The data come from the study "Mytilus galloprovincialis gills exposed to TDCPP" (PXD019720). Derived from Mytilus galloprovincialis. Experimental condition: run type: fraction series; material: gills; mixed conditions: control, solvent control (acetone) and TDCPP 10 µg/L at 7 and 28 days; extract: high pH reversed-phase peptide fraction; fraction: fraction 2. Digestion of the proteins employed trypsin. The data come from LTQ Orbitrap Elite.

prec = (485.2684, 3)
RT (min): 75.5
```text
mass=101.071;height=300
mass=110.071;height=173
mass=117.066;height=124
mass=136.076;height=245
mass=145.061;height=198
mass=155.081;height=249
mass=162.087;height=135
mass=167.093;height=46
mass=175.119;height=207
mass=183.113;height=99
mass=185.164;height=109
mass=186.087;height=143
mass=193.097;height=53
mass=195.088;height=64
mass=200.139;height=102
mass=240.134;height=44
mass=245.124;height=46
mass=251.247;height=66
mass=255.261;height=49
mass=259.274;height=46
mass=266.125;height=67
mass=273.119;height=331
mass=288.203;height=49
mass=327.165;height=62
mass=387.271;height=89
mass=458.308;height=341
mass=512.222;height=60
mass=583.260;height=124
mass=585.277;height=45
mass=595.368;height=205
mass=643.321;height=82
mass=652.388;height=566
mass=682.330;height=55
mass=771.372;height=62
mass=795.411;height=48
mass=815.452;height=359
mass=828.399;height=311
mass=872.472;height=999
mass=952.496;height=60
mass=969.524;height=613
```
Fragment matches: 101.071 is immonium Q | 110.071 is immonium H | 117.066 is a2 | 136.076 is immonium Y | 145.061 is b2 | 155.081 is int PG | 167.093 is int GH-CO | 175.119 is y1 | 186.087 is int GQ | 195.088 is int GH | 245.124 is a3 | 266.125 is int GHA | 273.119 is b3 | 288.203 is y2 | 387.271 is y3 | 458.308 is y4 | 512.222 is int PGYGH | 583.260 is int PGYGHA | 595.368 is y5 | 652.388 is y6 | 815.452 is y7 | 872.472 is y8 | 952.496 is y9-NH3 | 969.524 is y9
Plausible peptides:
- SGQVIPGYGHAVLR [0.99]
Modifications: none | Molecular formula: C65H104N20O18 | Error: -0.3 ppm | Explained intensity: 81% | Cleavages seen: 11 of 13 | Measured neutral mass: 1452.783 Da | Order not shown by the fragments: S1-G2, V4-I5